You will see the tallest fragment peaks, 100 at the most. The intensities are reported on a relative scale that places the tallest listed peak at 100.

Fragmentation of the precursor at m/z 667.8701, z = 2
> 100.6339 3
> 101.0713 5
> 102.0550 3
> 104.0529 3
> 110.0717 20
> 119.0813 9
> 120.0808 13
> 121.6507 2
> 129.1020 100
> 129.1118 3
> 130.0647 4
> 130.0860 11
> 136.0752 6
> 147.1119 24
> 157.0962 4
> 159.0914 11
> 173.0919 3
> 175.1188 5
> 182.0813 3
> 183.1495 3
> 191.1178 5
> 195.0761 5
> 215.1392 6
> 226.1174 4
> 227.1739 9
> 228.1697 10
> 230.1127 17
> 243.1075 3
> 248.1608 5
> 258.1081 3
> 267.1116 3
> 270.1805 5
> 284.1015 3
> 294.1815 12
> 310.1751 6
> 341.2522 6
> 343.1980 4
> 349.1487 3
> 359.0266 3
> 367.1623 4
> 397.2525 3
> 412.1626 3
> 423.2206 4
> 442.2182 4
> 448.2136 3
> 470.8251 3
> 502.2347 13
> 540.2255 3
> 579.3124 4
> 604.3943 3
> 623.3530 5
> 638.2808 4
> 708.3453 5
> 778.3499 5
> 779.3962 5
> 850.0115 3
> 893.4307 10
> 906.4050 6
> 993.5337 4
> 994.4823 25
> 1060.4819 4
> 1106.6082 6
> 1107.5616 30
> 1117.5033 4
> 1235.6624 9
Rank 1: VKLTNAEGVEFK
Reliability: 99%
Formula: C60H99N15O19
Calculated monoisotopic mass: 1333.7242 Da
Backbone bonds with an ion: 10 of 11
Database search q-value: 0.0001
Order not fixed by the main ion series: G8-V9
Peak annotations: 147.11 is y1; 294.18 is y2; 423.22 is y3; 579.31 is y5; 708.35 is y6; 779.40 is y7; 893.43 is y8; 994.48 is y9; 1107.56 is y10; 1235.66 is y11; 228.17 is b2; 341.25 is b3; 129.10 is y1-18; 130.09 is y1-17; 258.11 is internal AEG; 102.06 is E immonium; 120.08 is F immonium

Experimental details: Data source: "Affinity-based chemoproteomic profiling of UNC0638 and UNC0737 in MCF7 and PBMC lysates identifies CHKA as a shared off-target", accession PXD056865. The sample material stems from Homo sapiens. Experimental condition: strain: peripheral blood mononuclear cells; material: whole cell lysate; extract: affinity pull-down on immobilised UNC0965 (biotinylated UNC0638). Proteins were proteolysed with trypsin. Instrument for these spectra: Q Exactive. The peak lists were processed by MaxQuant, which moves fragments of known charge to their 1+ m/z.